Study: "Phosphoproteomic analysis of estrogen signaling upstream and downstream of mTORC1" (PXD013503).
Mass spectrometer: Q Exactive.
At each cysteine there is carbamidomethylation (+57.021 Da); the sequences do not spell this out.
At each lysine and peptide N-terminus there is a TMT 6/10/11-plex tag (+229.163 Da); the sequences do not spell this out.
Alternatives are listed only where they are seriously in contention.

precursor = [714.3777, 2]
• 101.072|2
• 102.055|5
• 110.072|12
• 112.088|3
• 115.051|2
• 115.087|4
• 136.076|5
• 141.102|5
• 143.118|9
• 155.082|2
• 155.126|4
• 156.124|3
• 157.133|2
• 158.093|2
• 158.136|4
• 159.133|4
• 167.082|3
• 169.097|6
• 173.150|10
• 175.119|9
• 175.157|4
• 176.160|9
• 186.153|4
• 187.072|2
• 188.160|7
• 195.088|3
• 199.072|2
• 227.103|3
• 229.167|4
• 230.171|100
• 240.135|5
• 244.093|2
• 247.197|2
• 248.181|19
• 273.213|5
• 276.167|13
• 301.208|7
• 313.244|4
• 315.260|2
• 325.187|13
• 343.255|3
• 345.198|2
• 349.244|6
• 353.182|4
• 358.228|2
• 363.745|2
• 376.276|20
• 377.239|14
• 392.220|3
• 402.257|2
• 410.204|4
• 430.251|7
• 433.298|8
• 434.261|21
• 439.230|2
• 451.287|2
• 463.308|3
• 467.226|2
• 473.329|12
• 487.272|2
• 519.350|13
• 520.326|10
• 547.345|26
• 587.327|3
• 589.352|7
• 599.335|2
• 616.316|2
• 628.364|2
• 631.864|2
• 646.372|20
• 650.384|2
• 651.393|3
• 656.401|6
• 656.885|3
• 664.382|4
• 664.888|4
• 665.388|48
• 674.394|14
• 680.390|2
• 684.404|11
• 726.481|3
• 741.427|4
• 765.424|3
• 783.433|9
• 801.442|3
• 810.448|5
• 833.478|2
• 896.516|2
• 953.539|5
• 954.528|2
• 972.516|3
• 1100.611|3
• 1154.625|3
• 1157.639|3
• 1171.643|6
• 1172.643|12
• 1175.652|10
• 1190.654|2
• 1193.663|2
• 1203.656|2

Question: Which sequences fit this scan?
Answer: FGLHGS(+79.97)SGK (prob. 98%)

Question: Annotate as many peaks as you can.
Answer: 110.072 is Imm-H, 230.171 is intact tag, 349.244 is a1, 376.276 is y1, 377.239 is b1, 392.220 is y6-H3PO4^2+, 433.298 is y2, 434.261 is b2, 519.350 is a3, 520.326 is y3, 547.345 is b3, 589.352 is y4-H3PO4, 646.372 is y5-H3PO4, 656.401 is a4, 665.388 is parent-H3PO4^2+, 684.404 is b4, 741.427 is b5, 783.433 is y6-H3PO4, 810.448 is b6-H3PO4, 896.516 is y7-H3PO4, 953.539 is y8-H3PO4, 954.528 is y8-H3PO4 13C

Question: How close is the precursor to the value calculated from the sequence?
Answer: The computed m/z is 714.3761; the error is therefore +2.3 ppm.

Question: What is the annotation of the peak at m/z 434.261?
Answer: mz=434.261; ion=b2; description=the first 2 residues (FG), charge 1+

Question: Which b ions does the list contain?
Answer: b1, b2, b3, b4 and b5.

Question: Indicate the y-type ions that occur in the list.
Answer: y1, y2 and y3.